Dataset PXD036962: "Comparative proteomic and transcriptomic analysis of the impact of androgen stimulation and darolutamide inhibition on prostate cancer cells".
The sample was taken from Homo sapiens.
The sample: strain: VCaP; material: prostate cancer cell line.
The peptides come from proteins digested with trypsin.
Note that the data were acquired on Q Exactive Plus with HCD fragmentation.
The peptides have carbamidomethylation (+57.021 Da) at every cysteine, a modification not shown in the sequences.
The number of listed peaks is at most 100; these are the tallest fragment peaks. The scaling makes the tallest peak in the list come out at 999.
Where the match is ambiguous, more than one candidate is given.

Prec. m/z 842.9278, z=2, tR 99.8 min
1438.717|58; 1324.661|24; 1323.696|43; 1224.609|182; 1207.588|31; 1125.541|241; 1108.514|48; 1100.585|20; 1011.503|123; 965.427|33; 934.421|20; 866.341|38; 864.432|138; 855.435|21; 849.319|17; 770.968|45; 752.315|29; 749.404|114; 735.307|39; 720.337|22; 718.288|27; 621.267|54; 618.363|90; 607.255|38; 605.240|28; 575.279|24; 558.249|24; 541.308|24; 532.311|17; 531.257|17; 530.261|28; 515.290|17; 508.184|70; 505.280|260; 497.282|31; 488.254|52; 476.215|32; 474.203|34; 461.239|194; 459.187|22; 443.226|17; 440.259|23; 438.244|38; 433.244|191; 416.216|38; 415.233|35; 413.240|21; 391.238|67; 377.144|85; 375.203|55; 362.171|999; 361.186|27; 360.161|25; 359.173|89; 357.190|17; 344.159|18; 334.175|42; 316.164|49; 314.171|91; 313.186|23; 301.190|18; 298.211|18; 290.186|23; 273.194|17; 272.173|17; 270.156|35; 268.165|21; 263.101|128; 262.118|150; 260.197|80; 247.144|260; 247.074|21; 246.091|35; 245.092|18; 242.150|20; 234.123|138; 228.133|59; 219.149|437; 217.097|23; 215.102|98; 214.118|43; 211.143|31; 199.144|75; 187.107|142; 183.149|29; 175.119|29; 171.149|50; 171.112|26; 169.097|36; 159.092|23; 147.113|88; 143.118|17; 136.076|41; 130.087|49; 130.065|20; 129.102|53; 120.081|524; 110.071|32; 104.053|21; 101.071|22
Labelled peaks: 147.113 y1, 260.197 y2, 391.238 y3, 505.280 y4, 618.363 y5, 749.404 y6, 864.432 y7, 1011.503 y8, 1125.541 y9, 1224.609 y10, 1438.717 y12, 247.144 b2, 362.171 b3, 461.239 b4, 129.102 y1-H2O, 130.087 y1-NH3, 488.254 y4-NH3, 1108.514 y9-NH3, 1207.588 y10-NH3, 344.159 b3-H2O, 443.226 b4-H2O, 219.149 a2, 334.175 a3, 433.244 a4, 171.149 VV-CO internal, 187.107 DV-CO internal, 199.144 VV internal, 214.118 VN internal, 215.102 DV internal, 228.133 IN internal, 234.123 NF-CO internal, 246.091 NM internal, 247.074 DM internal, 262.118 NF internal, 263.101 FD internal, 313.186 VVN internal, 314.171 DVV internal, 359.173 MIN internal, 360.161 DMI internal, 361.186 VNF internal, 377.144 NFD internal, 474.203 DMIN internal, 476.215 VNFD internal, 508.184 NFDM internal, 104.053 imm. M, 120.081 imm. F
Call: VFDVVNFDMINMLK, probability 99%
Modified residues: none; Error: +2.7 ppm; Intensity explained: 80%; Cleavages seen: 12 of 13; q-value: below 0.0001; From protein: Peptidylprolyl isomerase domain and WD repeat-containing protein 1 (PPWD1, Q96BP3); Location: 159-172; Observed mass: 1683.841 Da; Order not shown by the fragments: V1-F2